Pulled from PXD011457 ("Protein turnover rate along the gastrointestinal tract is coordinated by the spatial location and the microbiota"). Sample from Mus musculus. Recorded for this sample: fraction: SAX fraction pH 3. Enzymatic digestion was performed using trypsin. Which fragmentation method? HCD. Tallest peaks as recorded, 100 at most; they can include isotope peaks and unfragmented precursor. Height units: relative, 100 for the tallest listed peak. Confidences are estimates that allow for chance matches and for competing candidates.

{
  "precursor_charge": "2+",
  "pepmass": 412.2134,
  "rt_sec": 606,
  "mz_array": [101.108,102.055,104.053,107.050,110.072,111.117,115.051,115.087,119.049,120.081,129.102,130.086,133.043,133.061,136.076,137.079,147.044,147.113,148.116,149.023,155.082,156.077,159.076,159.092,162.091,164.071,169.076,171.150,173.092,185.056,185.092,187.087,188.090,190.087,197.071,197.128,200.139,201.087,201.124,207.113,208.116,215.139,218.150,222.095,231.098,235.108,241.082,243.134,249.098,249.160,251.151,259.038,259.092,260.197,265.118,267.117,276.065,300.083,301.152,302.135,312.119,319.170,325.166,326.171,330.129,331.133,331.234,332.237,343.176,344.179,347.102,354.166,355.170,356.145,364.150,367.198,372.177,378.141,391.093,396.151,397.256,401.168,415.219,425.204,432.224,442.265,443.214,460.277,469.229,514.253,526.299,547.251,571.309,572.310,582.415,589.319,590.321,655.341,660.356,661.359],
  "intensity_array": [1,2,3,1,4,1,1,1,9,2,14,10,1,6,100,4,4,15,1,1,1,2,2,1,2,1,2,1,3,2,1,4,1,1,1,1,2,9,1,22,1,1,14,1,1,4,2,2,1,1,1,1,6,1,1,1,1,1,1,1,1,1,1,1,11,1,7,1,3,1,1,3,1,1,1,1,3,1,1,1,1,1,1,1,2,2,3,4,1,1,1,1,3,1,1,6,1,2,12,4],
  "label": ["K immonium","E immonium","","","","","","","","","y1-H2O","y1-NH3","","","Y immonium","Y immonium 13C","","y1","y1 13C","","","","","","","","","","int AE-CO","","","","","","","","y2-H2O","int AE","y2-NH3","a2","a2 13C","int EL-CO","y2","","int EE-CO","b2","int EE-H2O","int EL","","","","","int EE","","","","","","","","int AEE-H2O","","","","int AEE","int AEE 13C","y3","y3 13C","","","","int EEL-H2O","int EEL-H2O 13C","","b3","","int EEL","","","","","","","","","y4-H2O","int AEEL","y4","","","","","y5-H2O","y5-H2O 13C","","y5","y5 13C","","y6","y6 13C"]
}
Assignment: YAEELAK
Certainty: 0.99
Formula: C37H58N8O13; Calculated mass: 822.4123 Da; Matched intensity: 77%; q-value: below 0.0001; Residues whose order the peaks leave open: none